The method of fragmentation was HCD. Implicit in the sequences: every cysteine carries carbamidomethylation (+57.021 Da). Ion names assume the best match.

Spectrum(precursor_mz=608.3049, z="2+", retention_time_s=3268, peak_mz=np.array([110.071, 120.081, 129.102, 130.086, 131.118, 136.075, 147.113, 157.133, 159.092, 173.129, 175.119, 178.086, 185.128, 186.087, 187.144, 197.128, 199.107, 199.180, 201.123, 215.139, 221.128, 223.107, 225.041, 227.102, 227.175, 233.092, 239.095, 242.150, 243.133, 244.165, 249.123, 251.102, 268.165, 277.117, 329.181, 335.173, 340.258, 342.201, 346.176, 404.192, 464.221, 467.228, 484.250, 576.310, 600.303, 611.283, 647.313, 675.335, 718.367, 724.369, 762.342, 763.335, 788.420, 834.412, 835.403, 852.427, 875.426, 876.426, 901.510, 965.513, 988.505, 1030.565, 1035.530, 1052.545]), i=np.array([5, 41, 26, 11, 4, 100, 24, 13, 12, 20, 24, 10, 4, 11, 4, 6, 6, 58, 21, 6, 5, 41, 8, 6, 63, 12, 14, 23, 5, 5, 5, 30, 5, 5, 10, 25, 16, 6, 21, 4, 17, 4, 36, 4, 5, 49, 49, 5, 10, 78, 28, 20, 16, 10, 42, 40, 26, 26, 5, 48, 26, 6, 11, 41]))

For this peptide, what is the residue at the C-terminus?
It is lysine (K).

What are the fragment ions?
136.075 = immonium Y, 724.369 = y6, 611.283 = y5, 965.513 = y8, 835.403 = y7-NH3, 1052.545 = y9, 223.107 = a2, 120.081 = immonium F, 852.427 = y7, 251.102 = b2, 129.102 = y1-H2O, 335.173 = y3, 147.113 = y1, 242.150 = int LQ, 346.176 = b3-H2O, 201.123 = int SL, 173.129 = int SL-CO, 464.221 = y4, 233.092 = b2-H2O, 130.086 = y1-NH3, 1035.530 = y9-NH3, 834.412 = y7-H2O, 329.181 = int SLQ, 249.123 = int FE-CO, 277.117 = int FE

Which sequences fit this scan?
YSLQLFEGMK
Match probability: 0.99

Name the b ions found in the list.
b2.

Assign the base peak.
At m/z 136.075 the ion is immonium Y, which denotes the immonium ion of tyrosine.

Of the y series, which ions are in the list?
y1, y3, y4, y5, y6, y7, y8 and y9.